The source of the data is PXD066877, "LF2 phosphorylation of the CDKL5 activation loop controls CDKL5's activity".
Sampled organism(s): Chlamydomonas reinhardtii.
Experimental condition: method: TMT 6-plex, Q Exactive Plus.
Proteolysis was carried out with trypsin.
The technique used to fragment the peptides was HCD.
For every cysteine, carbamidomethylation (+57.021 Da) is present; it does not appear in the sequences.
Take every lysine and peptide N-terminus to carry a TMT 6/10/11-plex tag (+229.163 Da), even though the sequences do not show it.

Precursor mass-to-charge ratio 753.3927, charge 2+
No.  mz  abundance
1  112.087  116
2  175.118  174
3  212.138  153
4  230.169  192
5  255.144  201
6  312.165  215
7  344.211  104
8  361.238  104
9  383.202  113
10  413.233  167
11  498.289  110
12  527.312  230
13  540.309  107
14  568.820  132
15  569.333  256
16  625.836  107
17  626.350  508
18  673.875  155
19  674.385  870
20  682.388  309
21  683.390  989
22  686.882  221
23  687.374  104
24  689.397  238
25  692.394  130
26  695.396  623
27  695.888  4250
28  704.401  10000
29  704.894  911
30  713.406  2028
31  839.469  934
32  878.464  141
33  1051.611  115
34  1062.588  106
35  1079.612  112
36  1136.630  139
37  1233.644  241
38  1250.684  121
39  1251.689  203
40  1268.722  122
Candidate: GGS(ph)RPGTAIAGPR, probability 99%
PTMs: phosphorylation on S3
Elemental formula: C57[13C]4H106N20[15N]O21P
Bonds covered: 4 of 12
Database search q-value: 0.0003
Organism: Chlamydomonas reinhardtii
Measured neutral mass: 1504.771 Da
Order not shown by the fragments: G1-G2, P5-P12
Peak identities: y1 = 175.118, y9 = 839.469, y10(2+) = 498.289, b2 = 344.211, y2-17 = 255.144, y3-17 = 312.165, y4-17 = 383.202, b3-98 = 413.233, b4-98 = 569.333, b10-98 = 1079.612, b10-98(2+) = 540.309, b11-98 = 1136.630, b11-98(2+) = 568.820, p-98(2+) = 704.401, Imm-R-17 = 112.087, cleaved tag = 230.169